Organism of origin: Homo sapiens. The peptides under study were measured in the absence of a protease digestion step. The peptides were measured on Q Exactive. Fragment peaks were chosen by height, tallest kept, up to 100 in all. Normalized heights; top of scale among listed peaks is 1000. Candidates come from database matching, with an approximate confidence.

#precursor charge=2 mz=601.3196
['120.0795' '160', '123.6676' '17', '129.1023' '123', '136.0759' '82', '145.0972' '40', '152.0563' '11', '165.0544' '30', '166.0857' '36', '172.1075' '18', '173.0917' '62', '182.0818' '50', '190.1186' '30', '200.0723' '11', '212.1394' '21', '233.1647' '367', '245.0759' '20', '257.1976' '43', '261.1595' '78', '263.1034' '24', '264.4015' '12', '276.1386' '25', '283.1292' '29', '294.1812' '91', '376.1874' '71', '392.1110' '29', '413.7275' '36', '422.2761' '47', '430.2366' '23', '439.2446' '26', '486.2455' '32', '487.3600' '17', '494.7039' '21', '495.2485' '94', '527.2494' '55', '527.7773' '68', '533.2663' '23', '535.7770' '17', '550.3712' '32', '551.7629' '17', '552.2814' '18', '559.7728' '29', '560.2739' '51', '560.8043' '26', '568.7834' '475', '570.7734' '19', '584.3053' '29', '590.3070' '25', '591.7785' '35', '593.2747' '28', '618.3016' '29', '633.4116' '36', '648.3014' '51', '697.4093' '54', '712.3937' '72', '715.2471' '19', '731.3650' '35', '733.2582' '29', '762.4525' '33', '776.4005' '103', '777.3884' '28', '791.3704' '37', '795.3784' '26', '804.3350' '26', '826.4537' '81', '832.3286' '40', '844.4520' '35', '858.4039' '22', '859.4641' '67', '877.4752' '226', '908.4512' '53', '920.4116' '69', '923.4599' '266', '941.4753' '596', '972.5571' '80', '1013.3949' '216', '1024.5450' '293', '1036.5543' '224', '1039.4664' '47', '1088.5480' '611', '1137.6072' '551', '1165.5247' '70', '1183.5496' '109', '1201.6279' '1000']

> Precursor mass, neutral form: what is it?
1200.625 Da, from (m/z − 1.00728) × 2.

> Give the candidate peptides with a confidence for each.
IFDEM[Oxidation]KKKF 0.99

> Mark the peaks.
y1 166.0857
y2 294.1812
y3 422.2761
y4 550.3712
y5 697.4093
y6 826.4537
y6^2+ 413.7275
y7 941.4753
y8 1088.5480
b2 261.1595
b3 376.1874
b7 908.4512
b8 1036.5543
y5-CH4SO 633.4116
y6-CH4SO 762.4525
y7-CH4SO 877.4752
y7-H2O 923.4599
y8-CH4SO 1024.5450
y8-H2O^2+ 535.7770
b7-CH4SO 844.4520
b8-CH4SO 972.5571
a2 233.1647
precursor 1201.6279
int. DEM[Oxidation] 392.1110
immonium F 120.0795

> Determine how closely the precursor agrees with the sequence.
The error is +2.8 ppm, given a calculated m/z of 601.3179.

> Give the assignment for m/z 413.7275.
It is y6^2+ at m/z 413.7275: the last 6 residues (EMKKKF), charge 2+.